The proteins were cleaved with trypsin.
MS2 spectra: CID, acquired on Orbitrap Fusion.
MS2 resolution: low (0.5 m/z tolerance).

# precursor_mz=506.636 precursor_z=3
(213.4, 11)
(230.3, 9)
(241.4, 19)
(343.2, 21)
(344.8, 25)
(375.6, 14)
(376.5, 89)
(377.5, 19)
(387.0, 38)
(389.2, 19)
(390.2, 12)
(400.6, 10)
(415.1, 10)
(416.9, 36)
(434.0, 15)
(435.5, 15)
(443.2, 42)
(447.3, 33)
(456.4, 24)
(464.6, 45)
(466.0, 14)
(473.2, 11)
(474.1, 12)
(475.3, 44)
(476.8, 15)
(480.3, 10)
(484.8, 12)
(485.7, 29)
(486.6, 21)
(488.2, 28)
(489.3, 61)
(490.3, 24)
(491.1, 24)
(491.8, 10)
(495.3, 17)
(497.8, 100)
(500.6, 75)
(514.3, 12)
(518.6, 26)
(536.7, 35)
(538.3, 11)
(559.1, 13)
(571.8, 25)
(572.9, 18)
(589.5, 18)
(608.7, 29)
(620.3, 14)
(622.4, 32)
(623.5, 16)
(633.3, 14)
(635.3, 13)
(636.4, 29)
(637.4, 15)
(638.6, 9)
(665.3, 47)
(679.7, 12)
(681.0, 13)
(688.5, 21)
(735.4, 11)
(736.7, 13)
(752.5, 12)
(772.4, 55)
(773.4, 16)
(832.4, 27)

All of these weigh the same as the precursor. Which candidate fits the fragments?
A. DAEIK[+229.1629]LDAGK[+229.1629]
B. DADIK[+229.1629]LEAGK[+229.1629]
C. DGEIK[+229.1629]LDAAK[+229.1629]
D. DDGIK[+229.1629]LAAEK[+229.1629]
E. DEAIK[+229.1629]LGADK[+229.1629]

Best fit: C
For the b and y ions, the match counts are 2 for A, 8 for B, 12 for C, 3 for D and 5 for E.

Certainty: 0.95
Fragment annotation: 376.5 [y1]; 377.5 [y1 isotope]; 387.0 [b5++]; 443.2 [b6++]; 447.3 [y2]; 518.6 [y3]; 536.7 [b8++]; 633.3 [y4]; 772.4 [b5]; 773.4 [b5 isotope]